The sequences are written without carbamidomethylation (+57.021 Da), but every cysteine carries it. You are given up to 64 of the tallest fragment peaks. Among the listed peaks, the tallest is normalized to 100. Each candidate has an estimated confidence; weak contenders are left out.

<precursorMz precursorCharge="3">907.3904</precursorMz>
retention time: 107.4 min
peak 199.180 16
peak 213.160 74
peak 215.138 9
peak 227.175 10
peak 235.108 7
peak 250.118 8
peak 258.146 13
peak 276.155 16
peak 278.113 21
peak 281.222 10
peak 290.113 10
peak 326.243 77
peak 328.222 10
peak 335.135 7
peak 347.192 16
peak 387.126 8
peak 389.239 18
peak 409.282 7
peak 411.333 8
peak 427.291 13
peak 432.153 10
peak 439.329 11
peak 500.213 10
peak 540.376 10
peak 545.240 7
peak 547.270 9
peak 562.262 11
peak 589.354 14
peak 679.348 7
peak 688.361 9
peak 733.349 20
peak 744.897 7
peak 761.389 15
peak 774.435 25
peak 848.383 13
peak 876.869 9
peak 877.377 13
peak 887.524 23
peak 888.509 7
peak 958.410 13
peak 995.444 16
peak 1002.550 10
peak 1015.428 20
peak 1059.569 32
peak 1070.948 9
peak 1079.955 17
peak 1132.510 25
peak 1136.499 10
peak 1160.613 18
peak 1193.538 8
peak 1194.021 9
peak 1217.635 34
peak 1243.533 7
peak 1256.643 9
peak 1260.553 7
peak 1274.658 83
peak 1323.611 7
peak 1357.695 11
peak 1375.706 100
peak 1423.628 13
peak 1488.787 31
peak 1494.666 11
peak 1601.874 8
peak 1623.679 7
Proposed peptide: GNYNLENYEEAYQHFDWAEAEK
Certainty: 99%
Modifications: none
Theoretical neutral mass: 2719.1463 Da
Error: +1.1 ppm
Protein: acetate--CoA ligase (BATR1942_12650, A0ABM5M020)
Residues: 11-32
Organism: Bacillus atrophaeus
Residues the ladder does not order: G1-Y3, A18-E19, E21-K22
Labelled peaks:
mz,ion
276.16,y2
347.19,y3
547.27,y5
733.35,y6
848.38,y7
995.44,y8
1132.51,y9
1260.55,y10
1423.63,y11
1494.67,y12
1623.68,y13
876.87,y14++
958.41,y15++
1015.43,y16++
1079.96,y17++
1136.50,y18++
1193.54,y19++
335.14,b3
562.26,b5
258.15,y2-H2O
1243.53,y10-NH3
1070.95,y17-H2O++
432.15,b4-NH3
545.24,b5-NH3
877.38,y14++ M+1
Likely co-fragmented peptide: LVIITGGTGDLGQSIIEK, 2+, precursor 907.52. Ions: b2 213.16, b3 326.24, y3 389.24, b4 439.33, b5 540.38, y5 589.35, y7 774.44, y8 887.52, y9 1002.55, y10 1059.57, y11 1160.61, y12 1217.64, y13 1274.66, y14 1375.71, y15 1488.79, y16 1601.87

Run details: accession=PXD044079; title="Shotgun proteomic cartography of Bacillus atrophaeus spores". The analysed material came from Bacillus atrophaeus ATCC 9372. The sample: strain: ATCC 9372; material: spores; extract: SDS-PAGE single band, trypsin digest. Proteolysis: trypsin. Spectrometer: Q Exactive HF.